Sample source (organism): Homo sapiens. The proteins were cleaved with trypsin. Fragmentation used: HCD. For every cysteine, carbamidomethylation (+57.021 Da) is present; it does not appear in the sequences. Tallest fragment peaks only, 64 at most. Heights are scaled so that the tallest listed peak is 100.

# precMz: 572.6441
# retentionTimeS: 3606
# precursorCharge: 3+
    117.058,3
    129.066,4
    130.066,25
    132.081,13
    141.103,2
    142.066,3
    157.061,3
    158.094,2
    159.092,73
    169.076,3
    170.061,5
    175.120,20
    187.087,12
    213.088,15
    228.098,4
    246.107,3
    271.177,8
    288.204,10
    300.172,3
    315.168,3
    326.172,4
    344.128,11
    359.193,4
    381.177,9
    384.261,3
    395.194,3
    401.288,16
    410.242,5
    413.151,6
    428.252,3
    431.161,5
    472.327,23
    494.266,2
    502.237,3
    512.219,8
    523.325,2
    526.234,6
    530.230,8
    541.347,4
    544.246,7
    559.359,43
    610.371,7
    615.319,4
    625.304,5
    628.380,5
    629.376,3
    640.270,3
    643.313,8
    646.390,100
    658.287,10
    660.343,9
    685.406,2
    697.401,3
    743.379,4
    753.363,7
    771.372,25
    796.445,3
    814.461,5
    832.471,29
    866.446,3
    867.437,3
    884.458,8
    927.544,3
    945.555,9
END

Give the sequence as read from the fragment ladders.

The precursor ion (m/z 572.6441, charge 3+) has a neutral mass of 1714.910 Da.

y series | from C-terminus | start H2O + H+ (19.018):
y1 175.120: +156.102 = R
y2 288.204: +113.084 = L/I
y3 401.288: +113.084 = L/I
y4 472.327: +71.039 = A
y5 559.359: +87.032 = S
y6 646.390: +87.031 = S
y7 832.471: +186.081 = W
y8 945.555: +113.084 = L/I
Gap from the last y ion to MH+: 770.36 = a gap of unknown composition

b series, read from the N-terminus, beginning at a proton (1.007):
b? 326.172: +325.165 = a gap of unknown composition
b? 544.246: +218.074 = a gap that fits A + M(+15.99), or M + S (order open)
b? 643.313: +99.067 = V
b? 771.372: +128.059 = Q
b? 884.458: +113.086 = L/I

From these steps alone: [gap 325.165][gap 218.074]VQLWSSALLR. L = Leu or Ile.

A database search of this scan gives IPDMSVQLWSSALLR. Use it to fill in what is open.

325.165: IPD, 325.164 by calculation
218.074: MS, 218.073 by calculation
Peptide mass: 1714.908 Da (calculated).

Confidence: 99%
Assignments: 158.094: y1-NH3+ | 159.092: Imm-W | 175.120: y1+ | 213.088: PD internal | 228.098: SSA-H2O internal | 246.107: SSA internal | 271.177: y2-NH3+ | 288.204: y2+ | 300.172: LW internal | 315.168: SVQ internal | 326.172: b3+ | 344.128: PDM internal | 359.193: SSAL internal | 384.261: y3-NH3+ | 401.288: y3+ | 428.252: SVQL internal | 431.161: PDMS internal | 472.327: y4+ | 526.234: b5-H2O+ | 530.230: PDMSV internal | 541.347: y5-H2O+ | 544.246: b5+ | 559.359: y5+ | 615.319: a6+ | 625.304: b6-H2O+ | 628.380: y6-H2O+ | 643.313: b6+ | 646.390: y6+ | 658.287: PDMSVQ internal | 743.379: a7+ | 753.363: b7-H2O+ | 771.372: b7+ | 814.461: y7-H2O+ | 832.471: y7+ | 866.446: b8-H2O+ | 867.437: b8-NH3+ | 884.458: b8+ | 927.544: y8-H2O+ | 945.555: y8+